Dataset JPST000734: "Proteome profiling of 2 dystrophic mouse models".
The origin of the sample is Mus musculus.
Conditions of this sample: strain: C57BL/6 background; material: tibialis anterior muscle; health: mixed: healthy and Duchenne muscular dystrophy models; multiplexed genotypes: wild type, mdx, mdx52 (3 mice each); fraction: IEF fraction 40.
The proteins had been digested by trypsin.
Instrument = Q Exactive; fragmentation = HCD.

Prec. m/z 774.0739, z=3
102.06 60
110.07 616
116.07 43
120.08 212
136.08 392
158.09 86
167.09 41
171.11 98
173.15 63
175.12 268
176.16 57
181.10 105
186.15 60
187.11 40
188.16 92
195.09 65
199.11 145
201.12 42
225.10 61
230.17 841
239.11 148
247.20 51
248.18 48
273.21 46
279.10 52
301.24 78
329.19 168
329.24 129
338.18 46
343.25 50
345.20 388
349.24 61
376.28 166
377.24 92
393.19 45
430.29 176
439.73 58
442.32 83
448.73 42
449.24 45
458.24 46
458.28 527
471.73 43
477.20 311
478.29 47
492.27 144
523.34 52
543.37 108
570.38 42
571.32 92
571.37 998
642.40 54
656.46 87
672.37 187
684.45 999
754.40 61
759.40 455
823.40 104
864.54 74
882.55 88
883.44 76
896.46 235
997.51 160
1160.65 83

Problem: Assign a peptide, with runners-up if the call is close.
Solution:
1. [TMT6plex]-DIILPTYDVTHSTLEAM[Oxidation]R (prob. 0.99)

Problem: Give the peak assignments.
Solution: {"Imm-E": 102.06, "Imm-H": 110.07, "Imm-Y": 136.08, "y1-NH3": 158.09, "internal PT-CO": 171.11, "y1": 175.12, "internal PT-H2O": 181.10, "internal PT": 199.11, "internal VT": 201.12, "internal HS": 225.10, "whole tag": 230.17, "internal TH": 239.11, "internal YD": 279.10, "y3-CH4SO": 329.19, "internal VTH": 338.18, "b1": 345.20, "y3": 393.19, "a2": 430.29, "y4-CH4SO": 458.24, "b2": 458.28, "y8-H2O++": 471.73, "internal PTYD": 477.20, "a3": 543.37, "y5-CH4SO": 571.32, "b3": 571.37, "a4": 656.46, "y6-CH4SO": 672.37, "b4": 684.45, "y7-CH4SO": 759.40, "y7": 823.40, "b6-H2O": 864.54, "b6": 882.55, "y8-CH4SO": 896.46, "y9-CH4SO": 997.51, "b8": 1160.65}

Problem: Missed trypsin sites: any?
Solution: Zero.

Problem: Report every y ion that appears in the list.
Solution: y1, y3 and y7.

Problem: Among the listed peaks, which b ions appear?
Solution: b1, b2, b3, b4, b6 and b8.